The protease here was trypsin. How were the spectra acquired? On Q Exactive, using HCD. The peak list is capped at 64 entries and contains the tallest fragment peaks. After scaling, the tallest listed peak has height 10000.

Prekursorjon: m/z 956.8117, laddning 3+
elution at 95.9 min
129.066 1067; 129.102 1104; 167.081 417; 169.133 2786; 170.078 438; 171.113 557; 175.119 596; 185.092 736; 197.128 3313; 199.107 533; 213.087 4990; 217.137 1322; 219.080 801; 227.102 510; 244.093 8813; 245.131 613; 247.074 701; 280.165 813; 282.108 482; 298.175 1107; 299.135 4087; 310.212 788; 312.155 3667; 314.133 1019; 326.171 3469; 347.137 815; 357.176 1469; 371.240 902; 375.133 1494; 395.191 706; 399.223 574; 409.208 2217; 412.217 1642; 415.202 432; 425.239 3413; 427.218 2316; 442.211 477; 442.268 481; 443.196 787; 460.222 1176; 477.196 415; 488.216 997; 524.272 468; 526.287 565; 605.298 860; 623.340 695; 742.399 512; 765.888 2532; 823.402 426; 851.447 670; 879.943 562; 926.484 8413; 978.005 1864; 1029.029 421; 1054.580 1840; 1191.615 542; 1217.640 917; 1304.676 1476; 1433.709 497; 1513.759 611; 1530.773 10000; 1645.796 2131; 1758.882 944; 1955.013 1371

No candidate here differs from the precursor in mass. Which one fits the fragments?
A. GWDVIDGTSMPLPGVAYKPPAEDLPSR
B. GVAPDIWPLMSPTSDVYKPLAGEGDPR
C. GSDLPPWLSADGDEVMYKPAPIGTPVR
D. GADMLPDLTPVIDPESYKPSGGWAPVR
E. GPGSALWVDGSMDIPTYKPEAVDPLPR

D = GADMLPDLTPVIDPESYKPSGGWAPVR. Matching the b and y ions to the spectrum gives 1 for A, 1 for B, 2 for C, 20 for D and 2 for E.

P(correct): 99%
Explained peaks:
m/z 175.119: y1+ +R
m/z 371.240: y3+ +PV
m/z 742.399: y7+
m/z 926.484: y9+ +PS
m/z 1054.580: y10+ +K
m/z 1217.640: y11+ +Y
m/z 1304.676: y12+ +S
m/z 1433.709: y13+ +E
m/z 1530.773: y14+ +P
m/z 765.888: y14++
m/z 1645.796: y15+ +D
m/z 823.402: y15++
m/z 1758.882: y16+ +I
m/z 879.943: y16++
m/z 1955.013: y18+ +PV
m/z 978.005: y18++
m/z 129.066: b2+ +GA
m/z 244.093: b3+ +D
m/z 375.133: b4+ +M
m/z 488.216: b5+ +L
m/z 347.137: a4+
m/z 460.222: a5+
m/z 167.081: internal PS-H2O
m/z 169.133: internal PV-CO
m/z 171.113: internal TP-CO
m/z 185.092: internal PS
m/z 197.128: internal PV
m/z 199.107: internal TP
m/z 213.087: internal PD
m/z 217.137: internal ML-CO
m/z 219.080: internal DM-CO
m/z 227.102: internal PE
m/z 245.131: internal ML
m/z 247.074: internal DM
m/z 280.165: internal TPV-H2O
m/z 298.175: internal TPV
m/z 299.135: internal PSGG
m/z 310.212: internal PVI
m/z 314.133: internal PES
m/z 326.171: internal LPD
m/z 425.239: internal PVID
m/z 427.218: internal PDLT
m/z 477.196: internal PESY
m/z 524.272: internal PDLTP
m/z 623.340: internal PDLTPV